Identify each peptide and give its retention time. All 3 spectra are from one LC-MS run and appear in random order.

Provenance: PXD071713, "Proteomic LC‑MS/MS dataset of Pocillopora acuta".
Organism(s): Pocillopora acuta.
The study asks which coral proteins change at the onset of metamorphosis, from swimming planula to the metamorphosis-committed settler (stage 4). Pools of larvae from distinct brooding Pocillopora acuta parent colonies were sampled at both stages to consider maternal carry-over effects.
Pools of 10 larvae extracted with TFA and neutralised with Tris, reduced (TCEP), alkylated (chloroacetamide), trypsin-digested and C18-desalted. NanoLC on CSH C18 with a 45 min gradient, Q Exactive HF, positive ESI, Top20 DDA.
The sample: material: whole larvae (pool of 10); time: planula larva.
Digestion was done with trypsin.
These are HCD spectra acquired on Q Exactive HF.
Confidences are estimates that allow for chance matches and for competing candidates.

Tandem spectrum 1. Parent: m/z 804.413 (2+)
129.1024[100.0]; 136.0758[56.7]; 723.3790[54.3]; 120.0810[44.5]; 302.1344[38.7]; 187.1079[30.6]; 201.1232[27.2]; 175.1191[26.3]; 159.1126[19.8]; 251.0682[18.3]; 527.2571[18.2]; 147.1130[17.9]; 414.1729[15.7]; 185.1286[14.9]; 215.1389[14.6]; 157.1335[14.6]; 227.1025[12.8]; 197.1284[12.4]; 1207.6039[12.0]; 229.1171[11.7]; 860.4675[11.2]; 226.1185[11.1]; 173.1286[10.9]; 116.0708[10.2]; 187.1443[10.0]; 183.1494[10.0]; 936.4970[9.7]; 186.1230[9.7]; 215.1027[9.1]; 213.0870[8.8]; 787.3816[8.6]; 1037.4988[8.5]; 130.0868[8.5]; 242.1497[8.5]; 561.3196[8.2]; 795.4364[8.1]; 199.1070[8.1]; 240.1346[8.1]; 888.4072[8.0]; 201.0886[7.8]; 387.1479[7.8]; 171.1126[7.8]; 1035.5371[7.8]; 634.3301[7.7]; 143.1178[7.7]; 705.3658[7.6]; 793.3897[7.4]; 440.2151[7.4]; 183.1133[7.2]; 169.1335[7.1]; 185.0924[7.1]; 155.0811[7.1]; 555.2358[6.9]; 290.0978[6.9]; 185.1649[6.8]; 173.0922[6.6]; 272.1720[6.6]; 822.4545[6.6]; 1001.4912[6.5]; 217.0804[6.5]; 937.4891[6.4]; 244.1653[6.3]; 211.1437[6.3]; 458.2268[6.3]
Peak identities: 414.1729 y_5 | 527.2571 y_6 | 723.3790 y_8 | 822.4545 y_9 | 936.4970 y_10 | 1207.6039 y_13 | 187.1079 b_2 | 302.1344 b_3 | 458.2268 b_5 | 705.3658 y_8-H2O | 440.2151 b_5-H2O | 555.2358 b_6-H2O | 159.1126 a_2
ID: SVDVGDVNVPVIGGHSG
Conf.: 90%
Other contenders: none
Recorded at 34.1 min

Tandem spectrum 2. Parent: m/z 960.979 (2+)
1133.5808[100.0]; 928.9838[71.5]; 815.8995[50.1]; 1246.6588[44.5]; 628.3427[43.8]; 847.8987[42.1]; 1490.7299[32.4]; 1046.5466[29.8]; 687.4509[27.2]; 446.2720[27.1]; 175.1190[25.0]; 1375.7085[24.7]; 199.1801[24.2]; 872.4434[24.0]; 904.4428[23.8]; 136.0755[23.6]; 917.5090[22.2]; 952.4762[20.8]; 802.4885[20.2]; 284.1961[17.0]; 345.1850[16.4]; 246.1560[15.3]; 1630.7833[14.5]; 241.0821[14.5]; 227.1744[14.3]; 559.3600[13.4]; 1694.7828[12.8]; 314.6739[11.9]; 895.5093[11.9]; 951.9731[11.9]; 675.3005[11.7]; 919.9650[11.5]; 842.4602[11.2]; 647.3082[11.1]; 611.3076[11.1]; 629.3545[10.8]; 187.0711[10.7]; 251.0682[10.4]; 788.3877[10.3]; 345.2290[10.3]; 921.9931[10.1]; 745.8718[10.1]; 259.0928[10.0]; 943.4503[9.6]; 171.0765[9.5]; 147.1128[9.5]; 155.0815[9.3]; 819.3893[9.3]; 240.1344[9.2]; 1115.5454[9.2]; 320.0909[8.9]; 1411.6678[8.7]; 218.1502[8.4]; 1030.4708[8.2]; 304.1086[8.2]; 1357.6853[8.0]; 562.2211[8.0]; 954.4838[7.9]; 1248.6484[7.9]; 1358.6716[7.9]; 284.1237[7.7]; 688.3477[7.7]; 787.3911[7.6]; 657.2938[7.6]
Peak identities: 175.1190 y_1 | 246.1560 y_2 | 345.2290 y_3 | 446.2720 y_4 | 559.3600 y_5 | 687.4509 y_6 | 802.4885 y_7 | 917.5090 y_8 | 1046.5466 y_9 | 1133.5808 y_10 | 1246.6588 y_11 | 1375.7085 y_12 | 688.3477 y_12^2+ | 1490.7299 y_13 | 745.8718 y_13^2+ | 819.3893 y_14^2+ | 1694.7828 y_15 | 847.8987 y_15^2+ | 904.4428 y_16^2+ | 227.1744 b_2 | 284.1961 b_3 | 675.3005 b_6 | 788.3877 b_7 | 1357.6853 y_12-H2O | 1358.6716 y_12-NH3 | 787.3911 y_14-CH4SO^2+ | 1630.7833 y_15-CH4SO | 815.8995 y_15-CH4SO^2+ | 872.4434 y_16-CH4SO^2+ | 611.3076 b_6-CH4SO | 657.2938 b_6-H2O | 199.1801 a_2 | 647.3082 a_6 | 928.9838 prec-CH4SO^2+ | 951.9731 prec-H2O^2+ | 952.4762 prec-NH3^2+ | 320.0909 GM[Oxidation]D internal
ID: ILGM[Oxidation]DELSEDDKLTVAR
Conf.: 99%
Other contenders: none
Recorded at 29.1 min

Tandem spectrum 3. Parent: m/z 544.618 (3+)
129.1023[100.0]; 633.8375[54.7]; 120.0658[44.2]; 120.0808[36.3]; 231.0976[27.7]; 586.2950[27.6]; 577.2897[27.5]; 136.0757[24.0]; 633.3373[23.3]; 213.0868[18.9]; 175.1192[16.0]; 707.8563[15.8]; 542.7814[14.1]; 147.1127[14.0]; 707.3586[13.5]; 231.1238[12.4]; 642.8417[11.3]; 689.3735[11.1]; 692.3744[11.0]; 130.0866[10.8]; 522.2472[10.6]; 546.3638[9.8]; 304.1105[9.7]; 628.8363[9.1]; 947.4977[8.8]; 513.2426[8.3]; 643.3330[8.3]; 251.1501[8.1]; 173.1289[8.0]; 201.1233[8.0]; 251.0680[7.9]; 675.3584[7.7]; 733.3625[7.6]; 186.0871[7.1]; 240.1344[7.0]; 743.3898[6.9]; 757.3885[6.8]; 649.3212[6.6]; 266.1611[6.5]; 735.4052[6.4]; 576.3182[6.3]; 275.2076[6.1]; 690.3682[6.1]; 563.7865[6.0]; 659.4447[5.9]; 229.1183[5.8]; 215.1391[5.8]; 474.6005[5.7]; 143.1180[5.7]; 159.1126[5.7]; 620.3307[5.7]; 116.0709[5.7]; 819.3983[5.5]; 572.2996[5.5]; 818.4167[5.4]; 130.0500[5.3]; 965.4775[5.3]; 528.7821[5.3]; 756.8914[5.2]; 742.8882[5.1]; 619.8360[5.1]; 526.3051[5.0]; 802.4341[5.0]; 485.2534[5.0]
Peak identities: 120.0658 y_1 | 266.1611 b_2 | 735.4052 b_6 | 947.4977 b_8 | 542.7814 b_9^2+ | 586.2950 b_10^2+ | 642.8417 b_11^2+ | 692.3744 b_12^2+ | 756.8914 b_13^2+ | 231.0976 y_2-H2O | 577.2897 b_10-H2O^2+ | 633.8375 b_11-H2O^2+ | 757.3885 b_13^2+ isotope
ID: KHLELNPDHSIVET
Conf.: 99%
Other contenders: none
Recorded at 22.9 min